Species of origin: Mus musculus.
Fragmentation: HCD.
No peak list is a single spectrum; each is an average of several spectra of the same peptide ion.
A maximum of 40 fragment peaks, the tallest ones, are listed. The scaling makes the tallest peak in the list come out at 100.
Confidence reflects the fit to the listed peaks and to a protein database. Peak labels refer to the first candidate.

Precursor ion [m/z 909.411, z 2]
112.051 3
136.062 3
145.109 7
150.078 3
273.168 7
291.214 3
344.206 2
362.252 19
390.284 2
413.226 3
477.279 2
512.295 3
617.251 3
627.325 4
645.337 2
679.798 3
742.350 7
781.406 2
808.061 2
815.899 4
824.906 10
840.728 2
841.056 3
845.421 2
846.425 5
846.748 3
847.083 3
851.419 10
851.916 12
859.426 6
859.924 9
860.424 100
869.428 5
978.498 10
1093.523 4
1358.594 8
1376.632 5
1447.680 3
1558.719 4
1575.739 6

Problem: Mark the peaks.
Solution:
362.25,y2 +K[iTRAQ4plex]A
477.28,y3 +D
978.50,y7
1093.52,y8 +D
273.17,b1 +[iTRAQ4plex]-Q
344.21,b2 +A
1376.63,y11-H3PO4
1447.68,y12-H3PO4
413.23,b3-H3PO4
512.30,b4-H3PO4
627.33,b5-H3PO4
742.35,b6-H3PO4
1358.59,b11-H3PO4
679.80,b11-H3PO4²⁺
815.90,b12-H3PO4²⁺
860.42,precursor-H3PO4²⁺
145.11,intact tag

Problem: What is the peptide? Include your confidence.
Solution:
1. [iTRAQ4plex]-QAS[Phospho]VDDSREEDK[iTRAQ4plex]A [0.99]

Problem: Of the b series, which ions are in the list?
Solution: b1 and b2.